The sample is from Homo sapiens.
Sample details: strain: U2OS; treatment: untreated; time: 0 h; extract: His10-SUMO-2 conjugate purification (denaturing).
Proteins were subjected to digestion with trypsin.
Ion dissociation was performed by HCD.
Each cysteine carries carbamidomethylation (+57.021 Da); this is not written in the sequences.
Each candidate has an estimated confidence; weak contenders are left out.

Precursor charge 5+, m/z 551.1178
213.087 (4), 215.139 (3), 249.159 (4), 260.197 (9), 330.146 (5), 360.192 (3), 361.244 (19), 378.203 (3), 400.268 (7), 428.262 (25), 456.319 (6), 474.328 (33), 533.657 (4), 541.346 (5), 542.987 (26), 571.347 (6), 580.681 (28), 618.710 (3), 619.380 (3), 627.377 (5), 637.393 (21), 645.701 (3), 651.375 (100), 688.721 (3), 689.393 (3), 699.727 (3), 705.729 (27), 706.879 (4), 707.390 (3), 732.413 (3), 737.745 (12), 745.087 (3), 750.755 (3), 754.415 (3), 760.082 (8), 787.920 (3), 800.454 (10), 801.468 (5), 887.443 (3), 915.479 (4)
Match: RLSAIFLRLPSRSELPDYYLTIK
How sure: confident, 99%
Mods: none; Theoretical neutral mass: 2750.5483 Da; Precursor mass error: +1.6 ppm; Backbone bonds with an ion: 11 of 22; Source protein: Protein polybromo-1 (PBRM1, Q86U86); Measured neutral mass: 2750.553 Da; Order not fixed by the main ion series: R1-A4, L7-E14, I22-K23
Annotation: 260.20 y(2); 361.24 y(3); 474.33 y(4); 637.39 y(5); 800.45 y(6); 915.48 y(7); 688.72 y(17)+++; 737.75 y(18)+++; 428.26 b(4); 541.35 b(5); 542.99 b(14)+++; 580.68 b(15)+++; 651.38 b(17)+++; 705.73 b(18)+++; 760.08 b(19)+++; 456.32 y(4)-H2O; 619.38 y(5)-H2O; 400.27 a(4); 213.09 int PD; 215.14 int LT; 360.19 int YLT-H2O; 378.20 int YLT